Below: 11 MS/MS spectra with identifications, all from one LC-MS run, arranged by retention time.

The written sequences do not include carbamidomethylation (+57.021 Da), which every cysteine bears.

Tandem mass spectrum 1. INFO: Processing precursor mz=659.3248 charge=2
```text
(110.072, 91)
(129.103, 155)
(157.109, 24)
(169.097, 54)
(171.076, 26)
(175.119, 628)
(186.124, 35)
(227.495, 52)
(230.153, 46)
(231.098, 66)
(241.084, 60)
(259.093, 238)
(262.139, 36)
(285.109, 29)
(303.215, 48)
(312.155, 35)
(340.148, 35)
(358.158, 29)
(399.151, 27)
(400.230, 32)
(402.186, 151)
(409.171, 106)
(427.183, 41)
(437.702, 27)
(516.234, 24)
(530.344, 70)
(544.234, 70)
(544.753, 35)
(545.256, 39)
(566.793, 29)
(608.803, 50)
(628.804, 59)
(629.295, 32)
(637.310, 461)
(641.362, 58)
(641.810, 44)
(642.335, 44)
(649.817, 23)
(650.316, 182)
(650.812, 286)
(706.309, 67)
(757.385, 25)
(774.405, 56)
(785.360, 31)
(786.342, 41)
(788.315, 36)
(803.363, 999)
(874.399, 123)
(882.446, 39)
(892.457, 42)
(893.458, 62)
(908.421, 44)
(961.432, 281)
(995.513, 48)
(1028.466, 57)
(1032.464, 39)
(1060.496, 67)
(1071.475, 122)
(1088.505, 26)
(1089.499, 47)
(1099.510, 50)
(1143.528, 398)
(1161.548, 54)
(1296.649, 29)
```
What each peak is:
y1-H2O: 157.109
y1: 175.119
b2: 230.153
y2: 303.215
y3-NH3: 400.230
y4: 530.344
b4: 544.234
y8^2: 544.753
y8^2+i: 545.256
y9^2: 608.803
y5-H2O: 641.362
precursor-H2O^2: 650.316
precursor-NH3^2: 650.812
y6-NH3: 757.385
y6: 774.405
b6: 788.315
y7-NH3: 908.421
y8-NH3: 1071.475
y8: 1088.505
b9: 1143.528
Potential peptides: {"TKYEDEINKR + a sodium ion in place of a proton (+21.982 Da) (site open)": "90%"}

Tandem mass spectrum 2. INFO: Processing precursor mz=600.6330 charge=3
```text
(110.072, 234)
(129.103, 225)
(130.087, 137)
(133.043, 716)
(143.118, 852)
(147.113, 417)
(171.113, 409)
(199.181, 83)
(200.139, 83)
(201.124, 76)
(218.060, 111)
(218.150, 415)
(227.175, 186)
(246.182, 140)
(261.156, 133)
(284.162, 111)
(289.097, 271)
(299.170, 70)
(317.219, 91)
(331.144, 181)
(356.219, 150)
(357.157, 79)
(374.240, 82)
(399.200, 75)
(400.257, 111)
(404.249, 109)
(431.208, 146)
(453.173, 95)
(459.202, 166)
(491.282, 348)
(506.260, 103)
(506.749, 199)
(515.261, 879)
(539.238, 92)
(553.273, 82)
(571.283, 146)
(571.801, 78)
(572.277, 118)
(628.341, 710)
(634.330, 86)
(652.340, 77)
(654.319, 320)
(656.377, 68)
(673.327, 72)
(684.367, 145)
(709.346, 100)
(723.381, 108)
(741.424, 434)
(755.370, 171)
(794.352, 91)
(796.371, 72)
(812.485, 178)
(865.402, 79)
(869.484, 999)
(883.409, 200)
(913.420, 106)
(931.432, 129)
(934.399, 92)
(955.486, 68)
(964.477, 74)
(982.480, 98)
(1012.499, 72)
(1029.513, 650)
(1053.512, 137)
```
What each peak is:
immonium H: 110.072
y1-H2O: 129.103
y1-NH3: 130.087
immonium C(cam): 133.043
y1: 147.113
y3: 399.200
b5-H2O: 553.273
b5: 571.283
y6: 654.319
a6: 656.377
b6: 684.367
y7: 755.370
b8-H2O: 913.420
b8: 931.432
y9: 955.486
Potential peptides: {"TRPESICSITPSAHDK picked at isotope +1": "99%"}

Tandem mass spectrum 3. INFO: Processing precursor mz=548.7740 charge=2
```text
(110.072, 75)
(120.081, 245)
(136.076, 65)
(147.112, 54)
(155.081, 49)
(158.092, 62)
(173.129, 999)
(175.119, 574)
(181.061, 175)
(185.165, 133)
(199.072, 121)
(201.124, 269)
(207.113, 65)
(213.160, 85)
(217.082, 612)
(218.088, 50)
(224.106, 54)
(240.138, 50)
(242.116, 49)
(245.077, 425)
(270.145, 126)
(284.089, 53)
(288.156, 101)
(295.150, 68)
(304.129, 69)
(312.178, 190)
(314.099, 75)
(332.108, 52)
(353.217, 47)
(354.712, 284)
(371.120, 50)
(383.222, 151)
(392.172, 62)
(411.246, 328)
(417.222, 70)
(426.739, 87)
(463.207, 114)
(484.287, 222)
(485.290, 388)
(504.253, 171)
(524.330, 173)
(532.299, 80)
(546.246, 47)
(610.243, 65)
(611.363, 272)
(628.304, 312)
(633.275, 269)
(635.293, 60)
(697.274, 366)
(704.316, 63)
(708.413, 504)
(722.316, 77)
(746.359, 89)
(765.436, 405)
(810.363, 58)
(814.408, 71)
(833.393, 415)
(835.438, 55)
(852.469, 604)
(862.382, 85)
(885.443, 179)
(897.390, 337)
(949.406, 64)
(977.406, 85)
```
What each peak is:
immonium H: 110.072
GP internal: 155.081
y1-NH3: 158.092
SI-CO internal: 173.129
y1: 175.119
IV-CO internal: 185.165
SI internal: 201.124
IV internal: 213.160
a2: 217.082
SGP internal: 242.116
b2: 245.077
y2-NH3: 295.150
y2: 312.178
b3-H2O: 314.099
b3: 332.108
y6^2: 354.712
b4-H2O: 371.120
y7^2: 383.222
y3: 411.246
y8^2: 426.739
y4: 524.330
y5: 611.363
y6: 708.413
y7: 765.436
y8-NH3: 835.438
y8: 852.469
Potential peptides: {"DESGPSIVHR": "99%"}

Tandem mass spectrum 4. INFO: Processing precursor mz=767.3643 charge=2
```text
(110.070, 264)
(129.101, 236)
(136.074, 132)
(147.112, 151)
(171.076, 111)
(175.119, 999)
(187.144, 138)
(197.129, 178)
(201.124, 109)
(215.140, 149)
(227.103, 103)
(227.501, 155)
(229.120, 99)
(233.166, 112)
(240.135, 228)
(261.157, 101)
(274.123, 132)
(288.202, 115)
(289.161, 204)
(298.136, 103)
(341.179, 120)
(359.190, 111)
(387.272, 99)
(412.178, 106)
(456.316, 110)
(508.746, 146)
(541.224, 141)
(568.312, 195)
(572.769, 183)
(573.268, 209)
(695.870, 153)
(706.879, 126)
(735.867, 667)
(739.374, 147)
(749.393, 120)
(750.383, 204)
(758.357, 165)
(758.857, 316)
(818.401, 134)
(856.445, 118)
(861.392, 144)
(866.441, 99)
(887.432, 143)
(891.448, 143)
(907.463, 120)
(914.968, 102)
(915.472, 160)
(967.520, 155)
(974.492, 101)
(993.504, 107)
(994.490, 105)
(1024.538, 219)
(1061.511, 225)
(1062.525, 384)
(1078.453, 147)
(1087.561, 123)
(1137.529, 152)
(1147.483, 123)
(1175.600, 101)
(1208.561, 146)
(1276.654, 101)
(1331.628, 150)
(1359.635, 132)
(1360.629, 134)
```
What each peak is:
immonium H: 110.070
y1: 175.119
a2: 233.166
b2: 261.157
y2: 288.202
y3: 387.272
b3: 412.178
b4: 541.224
precursor-H2O^2: 758.357
precursor-NH3^2: 758.857
y8: 856.445
y9: 993.504
b10: 1147.483
b12: 1359.635
b12+i: 1360.629
Potential peptides: {"FLEEHPGGEEVLR with a sodium ion in place of a proton (+21.982 Da); the site is not settled": "90%"}

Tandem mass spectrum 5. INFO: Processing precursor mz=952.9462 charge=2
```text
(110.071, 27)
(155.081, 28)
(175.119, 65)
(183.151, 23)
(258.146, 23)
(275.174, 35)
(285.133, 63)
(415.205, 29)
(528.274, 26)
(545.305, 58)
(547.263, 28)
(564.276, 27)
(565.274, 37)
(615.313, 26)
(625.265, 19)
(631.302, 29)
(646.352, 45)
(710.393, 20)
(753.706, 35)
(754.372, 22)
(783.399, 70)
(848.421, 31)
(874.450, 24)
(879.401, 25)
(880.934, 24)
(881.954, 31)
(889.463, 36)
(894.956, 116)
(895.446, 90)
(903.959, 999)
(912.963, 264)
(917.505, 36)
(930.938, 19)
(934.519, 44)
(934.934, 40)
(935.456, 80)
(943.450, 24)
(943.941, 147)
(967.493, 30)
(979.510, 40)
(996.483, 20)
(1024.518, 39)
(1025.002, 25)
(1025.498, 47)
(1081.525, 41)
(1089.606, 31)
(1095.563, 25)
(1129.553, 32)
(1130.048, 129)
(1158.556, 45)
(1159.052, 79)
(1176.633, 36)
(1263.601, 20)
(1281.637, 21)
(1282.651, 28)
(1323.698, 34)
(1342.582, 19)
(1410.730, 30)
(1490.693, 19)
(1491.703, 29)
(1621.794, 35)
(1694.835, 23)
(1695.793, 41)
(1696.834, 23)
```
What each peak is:
y1: 175.119
b5: 415.205
y5-NH3: 528.274
y5: 545.305
b7-H3PO4: 631.302
y6: 646.352
y17^2: 880.934
precursor-H3PO4^2: 903.959
y9: 917.505
precursor-H2O^2: 943.941
y11: 1089.606
y12: 1176.633
y13: 1323.698
b14-H2O: 1342.582
y14: 1490.693
y14+i: 1491.703
Potential peptides: {"SGGGRS(ph)FSTASAITPSVSR": "85%", "S(ph)GGGRSFSTASAITPSVSR": "10%"}
The peaks do not settle the modification site.

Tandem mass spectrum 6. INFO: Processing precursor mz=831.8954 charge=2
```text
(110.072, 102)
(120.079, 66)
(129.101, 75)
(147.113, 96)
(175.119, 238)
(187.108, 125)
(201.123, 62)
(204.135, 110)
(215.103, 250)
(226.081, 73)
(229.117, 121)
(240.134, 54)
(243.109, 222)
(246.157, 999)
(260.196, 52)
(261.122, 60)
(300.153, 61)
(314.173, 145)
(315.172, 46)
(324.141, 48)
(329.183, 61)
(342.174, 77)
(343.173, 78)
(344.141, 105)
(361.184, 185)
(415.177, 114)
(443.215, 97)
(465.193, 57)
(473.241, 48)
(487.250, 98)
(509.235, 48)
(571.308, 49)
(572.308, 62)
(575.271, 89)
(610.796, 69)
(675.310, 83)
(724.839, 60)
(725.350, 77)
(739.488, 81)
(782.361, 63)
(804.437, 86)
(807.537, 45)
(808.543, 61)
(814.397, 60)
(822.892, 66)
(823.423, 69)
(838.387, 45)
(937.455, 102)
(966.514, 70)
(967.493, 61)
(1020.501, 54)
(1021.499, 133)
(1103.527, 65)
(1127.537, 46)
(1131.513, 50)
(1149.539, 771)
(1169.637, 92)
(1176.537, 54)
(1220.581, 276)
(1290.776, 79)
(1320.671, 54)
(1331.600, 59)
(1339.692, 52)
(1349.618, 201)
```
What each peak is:
y1-H2O: 129.101
y1: 147.113
a2: 187.108
SL internal: 201.123
y2: 204.135
b2: 215.103
VE internal: 229.117
VEA internal: 300.153
b3: 314.173
y3-H2O: 315.172
b4: 443.215
y5: 487.250
y11^2: 575.271
y12^2: 610.796
y13^2: 675.310
y14^2: 724.839
y15^2: 782.361
precursor-H2O^2: 822.892
y8: 838.387
y9: 937.455
y11-H2O: 1131.513
y11: 1149.539
b11: 1176.537
y12: 1220.581
y13-H2O: 1331.600
y13: 1349.618
Potential peptides: {"VDVEAPDVSLEGPEGK with a sodium ion in place of a proton (+21.982 Da); the site is not settled": "90%"}

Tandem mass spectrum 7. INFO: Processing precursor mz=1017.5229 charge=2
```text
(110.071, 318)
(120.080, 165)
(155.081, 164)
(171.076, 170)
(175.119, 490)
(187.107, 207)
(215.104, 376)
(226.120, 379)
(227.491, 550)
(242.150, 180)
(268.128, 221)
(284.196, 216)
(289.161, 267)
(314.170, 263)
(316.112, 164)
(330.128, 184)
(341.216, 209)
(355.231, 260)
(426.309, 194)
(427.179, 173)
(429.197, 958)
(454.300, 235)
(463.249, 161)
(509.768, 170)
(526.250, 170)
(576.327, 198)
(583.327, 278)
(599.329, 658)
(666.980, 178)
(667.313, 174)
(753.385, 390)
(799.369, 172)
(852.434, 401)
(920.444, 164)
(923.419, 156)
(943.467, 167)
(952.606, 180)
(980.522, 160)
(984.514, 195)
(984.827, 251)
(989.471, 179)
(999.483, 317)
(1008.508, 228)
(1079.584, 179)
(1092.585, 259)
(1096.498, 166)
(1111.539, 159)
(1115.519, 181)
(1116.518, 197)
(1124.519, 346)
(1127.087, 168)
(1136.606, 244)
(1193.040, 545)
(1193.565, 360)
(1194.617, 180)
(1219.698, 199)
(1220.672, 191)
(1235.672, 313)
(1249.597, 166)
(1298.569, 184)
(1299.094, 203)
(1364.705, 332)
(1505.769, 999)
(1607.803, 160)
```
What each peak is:
immonium H: 110.071
a2: 187.107
b2: 215.104
b3: 314.170
DVD internal: 330.128
DVPD internal: 427.179
b4: 429.197
PDVDV internal: 526.250
y4: 583.327
y13^2: 753.385
y7: 852.434
y8: 980.522
precursor-NH3^2: 1008.508
y9: 1079.584
y10: 1194.617
y13: 1505.769
Potential peptides: {"VDVDVPDVDVKGPDWHLK picked at isotope +1": "99%"}

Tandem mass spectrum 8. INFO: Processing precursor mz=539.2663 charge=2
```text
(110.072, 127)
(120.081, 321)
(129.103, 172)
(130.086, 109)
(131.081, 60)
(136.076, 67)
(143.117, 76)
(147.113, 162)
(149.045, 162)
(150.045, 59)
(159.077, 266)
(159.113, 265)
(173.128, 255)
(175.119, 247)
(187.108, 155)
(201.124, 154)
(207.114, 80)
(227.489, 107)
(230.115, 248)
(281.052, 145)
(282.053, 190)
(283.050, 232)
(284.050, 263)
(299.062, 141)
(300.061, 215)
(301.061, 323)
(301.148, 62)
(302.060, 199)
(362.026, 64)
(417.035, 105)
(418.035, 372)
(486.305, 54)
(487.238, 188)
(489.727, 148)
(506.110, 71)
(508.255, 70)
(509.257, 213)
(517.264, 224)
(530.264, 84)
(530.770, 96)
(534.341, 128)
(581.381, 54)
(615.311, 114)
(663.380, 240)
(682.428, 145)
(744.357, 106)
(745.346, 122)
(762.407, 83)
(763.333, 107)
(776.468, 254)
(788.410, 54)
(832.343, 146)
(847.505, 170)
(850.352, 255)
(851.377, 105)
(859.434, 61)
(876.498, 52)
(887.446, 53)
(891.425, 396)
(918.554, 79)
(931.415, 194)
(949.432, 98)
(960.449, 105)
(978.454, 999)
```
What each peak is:
immonium F: 120.081
y1-H2O: 129.103
y1-NH3: 130.086
y1: 147.113
a2: 159.113
b2: 187.108
y8^2: 489.727
precursor-H2O^2: 530.264
precursor-H2O^2+i: 530.770
y5: 615.311
y6: 744.357
y7: 891.425
b8: 931.415
y8-H2O: 960.449
y8: 978.454
Potential peptides: {"VSFELFADK plus a sodium ion in place of a proton (+21.982 Da), site not determined": "90%"}

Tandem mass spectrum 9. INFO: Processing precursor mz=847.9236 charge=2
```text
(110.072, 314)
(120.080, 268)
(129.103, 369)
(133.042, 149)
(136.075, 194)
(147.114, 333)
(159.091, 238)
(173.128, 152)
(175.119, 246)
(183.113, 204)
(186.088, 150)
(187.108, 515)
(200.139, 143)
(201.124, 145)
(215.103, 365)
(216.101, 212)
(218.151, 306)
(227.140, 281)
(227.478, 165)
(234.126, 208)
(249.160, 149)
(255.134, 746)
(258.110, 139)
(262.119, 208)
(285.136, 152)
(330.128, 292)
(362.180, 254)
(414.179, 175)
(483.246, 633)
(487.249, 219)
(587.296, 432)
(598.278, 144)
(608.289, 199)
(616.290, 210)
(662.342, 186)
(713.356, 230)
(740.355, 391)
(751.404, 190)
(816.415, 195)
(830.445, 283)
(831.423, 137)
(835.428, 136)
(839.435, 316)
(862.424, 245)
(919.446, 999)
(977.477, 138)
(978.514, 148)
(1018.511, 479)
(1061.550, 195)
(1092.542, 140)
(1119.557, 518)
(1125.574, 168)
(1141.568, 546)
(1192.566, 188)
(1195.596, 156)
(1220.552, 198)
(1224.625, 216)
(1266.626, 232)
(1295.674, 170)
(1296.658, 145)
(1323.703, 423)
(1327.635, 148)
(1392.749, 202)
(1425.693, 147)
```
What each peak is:
y1-H2O: 129.103
y1: 147.114
y2-NH3: 187.108
a2: 227.140
b2: 255.134
b4: 483.246
y5: 487.249
y6-H2O: 598.278
y6: 616.290
y8: 816.415
b10-H2O: 1061.550
y11: 1141.568
y12-NH3: 1195.596
y13: 1327.635
Potential peptides: {"(+26)-LDIDAPDISIEGPEGK": "85%"}

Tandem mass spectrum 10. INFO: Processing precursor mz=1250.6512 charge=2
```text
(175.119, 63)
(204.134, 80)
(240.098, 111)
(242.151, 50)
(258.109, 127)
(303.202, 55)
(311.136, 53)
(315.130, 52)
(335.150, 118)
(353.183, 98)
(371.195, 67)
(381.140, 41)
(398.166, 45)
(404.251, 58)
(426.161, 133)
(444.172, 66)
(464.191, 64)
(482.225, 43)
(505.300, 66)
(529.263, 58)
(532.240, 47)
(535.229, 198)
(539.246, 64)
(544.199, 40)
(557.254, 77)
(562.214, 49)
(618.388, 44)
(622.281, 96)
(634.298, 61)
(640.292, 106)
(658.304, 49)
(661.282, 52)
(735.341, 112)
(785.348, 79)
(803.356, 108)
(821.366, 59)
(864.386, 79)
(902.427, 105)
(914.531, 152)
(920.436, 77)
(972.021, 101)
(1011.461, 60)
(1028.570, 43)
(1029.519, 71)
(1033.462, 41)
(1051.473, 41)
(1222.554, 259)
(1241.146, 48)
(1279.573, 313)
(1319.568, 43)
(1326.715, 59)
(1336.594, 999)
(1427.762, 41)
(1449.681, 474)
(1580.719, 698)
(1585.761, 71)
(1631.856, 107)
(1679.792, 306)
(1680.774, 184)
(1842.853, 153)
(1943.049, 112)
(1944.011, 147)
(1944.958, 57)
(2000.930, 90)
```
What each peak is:
y2: 204.134
b2-H2O: 240.098
b2: 258.109
y3: 303.202
b3-H2O: 311.136
QAD internal: 315.130
y4: 404.251
b4-H2O: 426.161
b4: 444.172
y5: 505.300
a5: 529.263
b5-H2O: 539.246
b5: 557.254
y6: 618.388
y9: 914.531
y18^2: 972.021
y19^2: 1028.570
precursor-H2O^2: 1241.146
y12: 1326.715
y13: 1427.762
b14: 1585.761
y15: 1631.856
y18: 1943.049
Potential peptides: {"EQADLPTLGFTHFQPAQLTTVGK picked at isotope +1": "98%"}

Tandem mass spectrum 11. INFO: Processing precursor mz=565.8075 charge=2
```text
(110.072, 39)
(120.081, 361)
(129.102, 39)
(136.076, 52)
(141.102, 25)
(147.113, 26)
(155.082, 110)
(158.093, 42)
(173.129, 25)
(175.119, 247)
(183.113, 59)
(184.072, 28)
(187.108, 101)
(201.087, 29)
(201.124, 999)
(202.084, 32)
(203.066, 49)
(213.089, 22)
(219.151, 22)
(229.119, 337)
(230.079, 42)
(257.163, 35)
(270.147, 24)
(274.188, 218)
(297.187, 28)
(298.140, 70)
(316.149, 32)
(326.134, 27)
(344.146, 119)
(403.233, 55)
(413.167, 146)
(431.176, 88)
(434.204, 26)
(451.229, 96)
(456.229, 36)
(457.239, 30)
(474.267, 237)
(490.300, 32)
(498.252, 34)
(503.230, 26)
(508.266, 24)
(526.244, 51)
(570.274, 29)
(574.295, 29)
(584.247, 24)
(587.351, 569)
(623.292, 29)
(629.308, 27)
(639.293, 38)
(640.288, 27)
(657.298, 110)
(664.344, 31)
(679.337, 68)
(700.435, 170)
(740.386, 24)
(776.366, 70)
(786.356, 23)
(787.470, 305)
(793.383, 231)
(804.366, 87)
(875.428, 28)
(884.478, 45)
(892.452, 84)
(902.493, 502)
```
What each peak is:
y1-NH3: 158.093
y1: 175.119
AE internal: 201.087
a2: 201.124
DS internal: 203.066
b2: 229.119
y2-NH3: 257.163
y2: 274.188
a3: 316.149
b3-H2O: 326.134
b3: 344.146
y3: 403.233
b4-H2O: 413.167
b4: 431.176
y4-NH3: 457.239
y4: 474.267
y5: 587.351
y6: 700.435
y7: 787.470
y8-H2O: 884.478
y8: 902.493
Potential peptides: {"DLDSIIAEVR": "99%"}

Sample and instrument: Source organism: Bos taurus. Sample conditions: strain: Holstein; material: rumen epithelium. Proteolysis was carried out with trypsin. MS/MS on Q Exactive HF, fragmentation by HCD.